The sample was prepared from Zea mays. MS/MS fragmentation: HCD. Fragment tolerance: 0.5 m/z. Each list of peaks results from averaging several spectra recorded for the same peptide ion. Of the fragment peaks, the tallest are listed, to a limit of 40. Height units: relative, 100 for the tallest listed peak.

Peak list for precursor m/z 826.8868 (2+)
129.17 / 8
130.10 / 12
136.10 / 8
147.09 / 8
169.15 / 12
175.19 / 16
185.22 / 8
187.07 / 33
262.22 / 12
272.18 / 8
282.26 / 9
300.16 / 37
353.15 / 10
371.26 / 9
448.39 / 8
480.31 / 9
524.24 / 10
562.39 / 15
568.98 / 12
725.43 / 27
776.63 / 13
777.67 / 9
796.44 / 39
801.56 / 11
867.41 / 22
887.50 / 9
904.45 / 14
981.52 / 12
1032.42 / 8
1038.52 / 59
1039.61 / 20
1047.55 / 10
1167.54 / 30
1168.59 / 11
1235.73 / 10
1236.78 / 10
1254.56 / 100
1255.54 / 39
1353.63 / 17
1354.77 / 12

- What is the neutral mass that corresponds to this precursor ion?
  1651.759 Da = 2 × (m/z − 1.00728).

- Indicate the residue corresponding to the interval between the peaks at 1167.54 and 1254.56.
  The match is serine (S): gap 87.02, residue mass 87.03.

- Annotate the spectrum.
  {"imm Y": 136.10, "b(2)-H2O": 169.15, "y(1)": 175.19, "b(2)": 187.07, "y(2)": 262.22, "a(3)": 272.18, "b(3)-H2O": 282.26, "b(3)": 300.16, "a(4)": 371.26, "y(3)": 448.39, "y(4)": 562.39, "y(5)": 725.43, "y(6)": 796.44, "y(7)": 867.41, "y(8)": 981.52, "y(9)": 1038.52, "y(9) 13C": 1039.61, "y(10)": 1167.54, "y(10) 13C": 1168.59, "y(11)": 1254.56, "y(11) 13C": 1255.54, "y(12)": 1353.63, "y(12) 13C": 1354.77}

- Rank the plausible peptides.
  EGLVSEGNAAYNWSR
How sure: 0.99
Close rivals: none close

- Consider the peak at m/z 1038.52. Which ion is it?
  m/z 1038.52 corresponds to y(9), i.e. the last 9 residues (GNAAYNWSR), charge 1+.